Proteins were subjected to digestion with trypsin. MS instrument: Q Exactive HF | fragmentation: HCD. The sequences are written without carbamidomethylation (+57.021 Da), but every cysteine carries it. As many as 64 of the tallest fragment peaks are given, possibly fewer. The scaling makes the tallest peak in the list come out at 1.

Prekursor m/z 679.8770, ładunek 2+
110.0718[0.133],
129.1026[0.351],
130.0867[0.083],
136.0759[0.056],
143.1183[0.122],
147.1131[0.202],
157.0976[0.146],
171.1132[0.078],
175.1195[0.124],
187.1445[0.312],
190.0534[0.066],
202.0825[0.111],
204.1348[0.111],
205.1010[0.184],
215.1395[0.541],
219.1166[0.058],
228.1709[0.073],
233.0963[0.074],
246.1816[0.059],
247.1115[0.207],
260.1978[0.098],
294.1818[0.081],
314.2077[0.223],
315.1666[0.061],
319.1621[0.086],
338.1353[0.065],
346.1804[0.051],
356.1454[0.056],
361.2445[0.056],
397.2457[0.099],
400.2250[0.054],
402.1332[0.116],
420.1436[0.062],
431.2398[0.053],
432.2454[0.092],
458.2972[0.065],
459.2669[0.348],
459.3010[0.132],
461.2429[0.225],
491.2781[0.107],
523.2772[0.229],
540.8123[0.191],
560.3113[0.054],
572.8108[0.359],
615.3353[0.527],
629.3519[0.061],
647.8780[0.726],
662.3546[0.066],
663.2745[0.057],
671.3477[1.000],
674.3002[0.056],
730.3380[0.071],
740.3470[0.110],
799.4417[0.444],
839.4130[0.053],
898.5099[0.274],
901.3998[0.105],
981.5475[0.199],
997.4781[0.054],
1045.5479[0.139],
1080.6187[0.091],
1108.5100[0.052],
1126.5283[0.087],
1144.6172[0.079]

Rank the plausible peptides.
TLVM[+15.9949]VKPDGVQR
Confidence: very high, 99%

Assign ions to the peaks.
129.1026 internal GV-28 | 157.0976 internal GV | 175.1195 y1 | 187.1445 a2 | 215.1395 b2 | 219.1166 internal VM[+15.9949]-28 | 228.1709 internal VK | 247.1115 internal VM[+15.9949] | 314.2077 b3 | 346.1804 internal VM[+15.9949]V | 397.2457 b4-64 | 400.2250 y7^2+ | 459.2669 y4 | 461.2429 b4 | 491.2781 y9-64^2+ | 523.2772 y9^2+ | 540.8123 y10-64^2+ | 560.3113 b5 | 572.8108 y10^2+ | 629.3519 y11^2+ | 647.8780 p-64^2+ | 671.3477 y6 | 799.4417 y7 | 898.5099 y8 | 981.5475 y9-64 | 1045.5479 y9 | 1080.6187 y10-64 | 1144.6172 y10

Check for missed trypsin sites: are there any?
None present.

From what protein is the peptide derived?
Nucleoside diphosphate kinase (LOC116296968, A0A6P8I8H1, Actinia tenebrosa), residues 8 to 19.